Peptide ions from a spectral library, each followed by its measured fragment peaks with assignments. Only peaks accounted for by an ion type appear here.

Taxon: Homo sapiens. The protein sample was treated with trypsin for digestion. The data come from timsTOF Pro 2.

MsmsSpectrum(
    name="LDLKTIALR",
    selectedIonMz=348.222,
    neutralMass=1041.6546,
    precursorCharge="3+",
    productMz=[229.117, 288.200, 341.231, 359.240, 398.769, 399.268, 470.304, 553.344, 555.356, 571.354, 573.368, 684.434, 701.463],
    rel_int=[2.71, 9.95, 2.40, 5.36, 3.47, 7.40, 6.57, 3.66, 7.94, 7.34, 11.34, 14.63, 100.00],
    annotation=["b2+", "y2+", "y3-H2O+", "y3+", "y7-H2O++", "y7-NH3++", "b4+", "b5-H2O+", "y5-H2O+", "b5+", "y5+", "b6+", "y6+"]
)
Chance of being right: 95%